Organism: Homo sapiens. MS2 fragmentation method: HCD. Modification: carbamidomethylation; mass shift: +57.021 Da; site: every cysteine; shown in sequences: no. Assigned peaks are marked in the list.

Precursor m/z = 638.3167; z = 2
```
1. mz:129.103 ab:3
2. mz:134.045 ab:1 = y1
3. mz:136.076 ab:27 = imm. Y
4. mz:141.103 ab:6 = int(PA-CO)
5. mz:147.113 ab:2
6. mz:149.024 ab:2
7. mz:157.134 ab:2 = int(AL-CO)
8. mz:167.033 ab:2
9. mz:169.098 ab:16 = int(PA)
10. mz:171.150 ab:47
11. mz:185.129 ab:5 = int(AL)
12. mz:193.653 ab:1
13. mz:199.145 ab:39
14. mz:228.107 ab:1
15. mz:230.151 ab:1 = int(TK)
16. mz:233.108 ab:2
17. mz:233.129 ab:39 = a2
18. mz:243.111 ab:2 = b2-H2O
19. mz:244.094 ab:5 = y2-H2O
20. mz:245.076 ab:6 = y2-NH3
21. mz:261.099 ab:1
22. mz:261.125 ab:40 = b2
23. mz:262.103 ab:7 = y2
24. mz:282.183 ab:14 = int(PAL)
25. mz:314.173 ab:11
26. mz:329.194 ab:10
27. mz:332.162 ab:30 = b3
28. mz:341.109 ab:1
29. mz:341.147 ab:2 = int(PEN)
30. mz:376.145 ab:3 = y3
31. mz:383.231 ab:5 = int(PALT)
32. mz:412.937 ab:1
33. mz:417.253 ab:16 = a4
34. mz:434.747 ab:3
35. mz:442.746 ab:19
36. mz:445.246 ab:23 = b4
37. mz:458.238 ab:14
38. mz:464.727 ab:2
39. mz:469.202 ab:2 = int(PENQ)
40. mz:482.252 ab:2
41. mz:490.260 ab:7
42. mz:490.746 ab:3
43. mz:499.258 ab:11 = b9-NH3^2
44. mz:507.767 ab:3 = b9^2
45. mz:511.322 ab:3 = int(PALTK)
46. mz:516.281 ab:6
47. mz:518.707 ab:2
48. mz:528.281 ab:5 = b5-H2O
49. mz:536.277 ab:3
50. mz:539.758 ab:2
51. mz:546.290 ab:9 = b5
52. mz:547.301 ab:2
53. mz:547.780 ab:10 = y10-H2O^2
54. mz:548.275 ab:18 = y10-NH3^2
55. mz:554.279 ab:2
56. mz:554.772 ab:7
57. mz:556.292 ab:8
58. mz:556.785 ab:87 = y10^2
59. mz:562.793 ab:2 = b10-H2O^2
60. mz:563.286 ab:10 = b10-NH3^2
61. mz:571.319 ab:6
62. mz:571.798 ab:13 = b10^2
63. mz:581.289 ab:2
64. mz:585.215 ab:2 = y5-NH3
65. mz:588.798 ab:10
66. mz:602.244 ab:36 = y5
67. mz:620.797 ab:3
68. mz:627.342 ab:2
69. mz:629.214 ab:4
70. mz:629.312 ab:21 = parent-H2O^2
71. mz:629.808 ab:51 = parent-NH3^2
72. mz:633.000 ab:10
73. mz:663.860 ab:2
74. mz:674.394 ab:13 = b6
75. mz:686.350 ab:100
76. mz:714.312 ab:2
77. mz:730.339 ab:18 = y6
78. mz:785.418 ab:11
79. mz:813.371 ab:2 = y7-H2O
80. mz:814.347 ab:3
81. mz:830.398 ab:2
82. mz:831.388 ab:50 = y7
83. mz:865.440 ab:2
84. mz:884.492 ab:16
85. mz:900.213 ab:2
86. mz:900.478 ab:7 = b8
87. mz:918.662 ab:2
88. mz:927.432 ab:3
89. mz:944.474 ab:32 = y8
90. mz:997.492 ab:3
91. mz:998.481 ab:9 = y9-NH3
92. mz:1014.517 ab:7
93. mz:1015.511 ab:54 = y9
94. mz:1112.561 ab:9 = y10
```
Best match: YPALTKPENQD, almost certain, 99%
Modified residues: none
Molecular formula: C56H86N14O20
Theoretical neutral mass: 1274.6143 Da
Bond coverage: 9 of 10
From protein: Plastin-3 (PLS3, P13797)
Neutral mass: 1274.619 Da
Residues whose order the peaks leave open: P7-E8